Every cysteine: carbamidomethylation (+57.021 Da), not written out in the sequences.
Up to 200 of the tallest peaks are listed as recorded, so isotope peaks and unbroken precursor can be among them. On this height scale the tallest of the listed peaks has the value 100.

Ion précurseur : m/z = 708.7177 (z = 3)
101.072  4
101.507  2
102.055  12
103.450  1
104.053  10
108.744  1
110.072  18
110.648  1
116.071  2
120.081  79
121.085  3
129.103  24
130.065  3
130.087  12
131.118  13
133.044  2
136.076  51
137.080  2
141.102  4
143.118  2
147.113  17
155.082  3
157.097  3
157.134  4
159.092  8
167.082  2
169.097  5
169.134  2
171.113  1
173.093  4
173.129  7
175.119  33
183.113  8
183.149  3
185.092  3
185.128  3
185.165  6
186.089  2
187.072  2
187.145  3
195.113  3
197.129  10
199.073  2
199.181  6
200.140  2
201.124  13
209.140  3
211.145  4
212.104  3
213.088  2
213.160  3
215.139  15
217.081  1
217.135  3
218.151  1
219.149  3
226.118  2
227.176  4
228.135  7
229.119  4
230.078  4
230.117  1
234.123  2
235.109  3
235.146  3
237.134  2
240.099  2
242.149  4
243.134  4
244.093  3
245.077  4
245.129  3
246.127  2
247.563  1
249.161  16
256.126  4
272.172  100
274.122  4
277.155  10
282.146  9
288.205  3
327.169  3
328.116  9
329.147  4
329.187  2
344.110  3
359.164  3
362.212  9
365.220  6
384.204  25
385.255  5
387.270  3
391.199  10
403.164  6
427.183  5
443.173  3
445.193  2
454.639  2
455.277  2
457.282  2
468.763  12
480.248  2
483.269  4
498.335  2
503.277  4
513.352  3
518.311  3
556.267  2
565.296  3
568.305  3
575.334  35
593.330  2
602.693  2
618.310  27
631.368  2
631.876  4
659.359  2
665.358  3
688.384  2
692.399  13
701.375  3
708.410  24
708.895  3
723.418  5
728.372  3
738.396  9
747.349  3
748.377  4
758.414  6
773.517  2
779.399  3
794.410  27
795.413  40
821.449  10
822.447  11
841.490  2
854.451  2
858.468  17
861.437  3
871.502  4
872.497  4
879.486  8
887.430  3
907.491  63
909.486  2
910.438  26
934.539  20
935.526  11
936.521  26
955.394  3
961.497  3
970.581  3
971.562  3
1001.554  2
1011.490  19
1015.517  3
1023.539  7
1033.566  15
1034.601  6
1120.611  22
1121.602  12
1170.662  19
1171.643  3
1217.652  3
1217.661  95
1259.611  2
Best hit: KPNPLDELPPSPFVLDAFK, 0.99
PTMs: none
Intensity explained: 33%
Backbone bonds with an ion: 10 of 18
Observed mass: 2123.131 Da
Matched peaks: y(1) +K at 147.11; y(3) +AF at 365.22; y(3)(2+) at 183.11; y(4) +D at 480.25; y(5) +L at 593.33; y(6) +V at 692.40; y(8) +PF at 936.52; y(8)(2+) at 468.76; y(10) +PS at 1120.61; y(11) +P at 1217.66; b(6) at 665.36; b(7) +E at 794.41; b(8) +L at 907.49; y(1)-H2O at 129.10; y(1)-NH3 at 130.09; y(2)-NH3 at 277.16; y(7)-H2O at 821.45; y(7)-NH3 at 822.45; y(9)-H2O(2+) at 503.28; y(14)-NH3(2+) at 779.40; internal-PPS at 282.15; internal-PFVL at 457.28; immonium E at 102.06; immonium F at 120.08; immonium F 13C at 121.09

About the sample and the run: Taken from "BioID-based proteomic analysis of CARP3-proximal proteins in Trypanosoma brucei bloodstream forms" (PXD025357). The specimen is from Trypanosoma brucei. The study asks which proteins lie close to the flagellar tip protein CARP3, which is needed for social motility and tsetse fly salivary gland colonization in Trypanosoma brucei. The sample: material: cells; time: bloodstream form. Proteins were subjected to digestion with trypsin. The mass spectrometer used for acquisition was Q Exactive. Processing: isotope clusters collapsed and converted to charge 1; other peaks left as measured.